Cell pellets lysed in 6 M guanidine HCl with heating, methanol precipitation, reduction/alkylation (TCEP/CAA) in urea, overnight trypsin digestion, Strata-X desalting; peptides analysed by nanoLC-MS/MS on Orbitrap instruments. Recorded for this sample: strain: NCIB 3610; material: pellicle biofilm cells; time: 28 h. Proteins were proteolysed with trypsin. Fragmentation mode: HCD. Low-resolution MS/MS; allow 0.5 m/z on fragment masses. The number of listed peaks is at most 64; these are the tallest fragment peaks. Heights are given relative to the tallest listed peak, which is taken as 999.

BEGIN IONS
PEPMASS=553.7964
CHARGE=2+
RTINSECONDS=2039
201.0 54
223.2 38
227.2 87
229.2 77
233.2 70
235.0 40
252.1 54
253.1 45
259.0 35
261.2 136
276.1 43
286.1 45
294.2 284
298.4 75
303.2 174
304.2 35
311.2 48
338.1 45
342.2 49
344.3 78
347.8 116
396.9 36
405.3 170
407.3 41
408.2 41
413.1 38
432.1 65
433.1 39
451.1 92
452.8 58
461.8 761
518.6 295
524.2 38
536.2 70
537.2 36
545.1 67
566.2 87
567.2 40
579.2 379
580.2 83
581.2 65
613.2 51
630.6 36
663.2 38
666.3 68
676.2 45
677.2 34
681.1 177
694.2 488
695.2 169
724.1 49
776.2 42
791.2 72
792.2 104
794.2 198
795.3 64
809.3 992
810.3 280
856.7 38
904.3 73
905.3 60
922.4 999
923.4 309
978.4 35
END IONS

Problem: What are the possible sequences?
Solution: ALLDDFERK (prob. 99%)

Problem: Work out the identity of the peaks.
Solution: 286.1 is y2-NH3, 303.2 is y2, 347.8 is y5++, 405.3 is y6++, 413.1 is b4, 432.1 is y3, 461.8 is y7++, 518.6 is y8++, 579.2 is y4, 580.2 is y4 isotope, 676.2 is y5-H2O, 694.2 is y5, 695.2 is y5 isotope, 792.2 is y6-NH3, 809.3 is y6, 810.3 is y6 isotope, 922.4 is y7, 923.4 is y7 isotope

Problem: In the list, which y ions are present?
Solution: y2, y3, y4, y5, y6, y7 and y8.

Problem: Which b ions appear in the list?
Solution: b4.

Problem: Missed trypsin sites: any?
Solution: Count: 1. Location: after R8.

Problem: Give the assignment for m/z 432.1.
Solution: The peak at m/z 432.1 is y3: the last 3 residues (ERK), charge 1+.